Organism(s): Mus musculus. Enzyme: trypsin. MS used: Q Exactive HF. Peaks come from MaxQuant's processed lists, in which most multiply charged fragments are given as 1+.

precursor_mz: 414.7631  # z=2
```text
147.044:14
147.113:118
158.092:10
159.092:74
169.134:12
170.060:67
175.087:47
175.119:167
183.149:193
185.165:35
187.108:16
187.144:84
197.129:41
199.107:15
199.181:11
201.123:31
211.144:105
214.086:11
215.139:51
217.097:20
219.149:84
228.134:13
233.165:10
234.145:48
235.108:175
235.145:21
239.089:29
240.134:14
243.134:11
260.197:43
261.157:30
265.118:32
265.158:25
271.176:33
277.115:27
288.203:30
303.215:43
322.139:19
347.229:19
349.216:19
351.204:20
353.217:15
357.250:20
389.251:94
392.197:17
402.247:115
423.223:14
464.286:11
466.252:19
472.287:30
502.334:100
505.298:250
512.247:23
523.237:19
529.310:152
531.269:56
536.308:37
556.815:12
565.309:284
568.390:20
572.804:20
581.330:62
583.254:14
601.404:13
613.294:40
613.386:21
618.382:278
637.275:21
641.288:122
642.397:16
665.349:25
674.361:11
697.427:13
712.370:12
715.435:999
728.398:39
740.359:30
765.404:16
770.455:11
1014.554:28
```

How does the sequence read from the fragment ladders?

Taking the precursor at m/z 414.7631 with its charge of 2+, we get a neutral mass of 827.512 Da.

The y series goes from the C-terminus, and its starting value is water plus a proton (19.018):
y1 147.113: +128.095 = K
y2 234.145: +87.032 = S
y3 347.229: +113.084 = L/I
y5 505.298: +158.069 = possibly A + S, or G + T (order not shown)
y6 618.382: +113.084 = L/I
y7 715.435: +97.053 = P
MH+ exceeds the last y ion by 113.08, corresponding to L/I

Together the steps give LPL{158.069}LSK, with each open stretch written as its mass. Each L may be isoleucine.

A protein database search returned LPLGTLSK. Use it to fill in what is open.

The gap of 158.069 is GT, calculated 158.069.
Whole peptide: calculated 827.512 Da, measured 827.512.

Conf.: 99%
Interpreted peaks: 147.113 [y1], 234.145 [y2], 347.229 [y3], 505.298 [y5], 618.382 [y6], 715.435 [y7], 211.144 [b2], 697.427 [y7-H2O], 349.216 [y7-H2O^2], 464.286 [b5-H2O], 183.149 [a2], 187.144 [TL-CO internal], 197.129 [TL-H2O internal], 201.123 [LS internal], 215.139 [TL internal]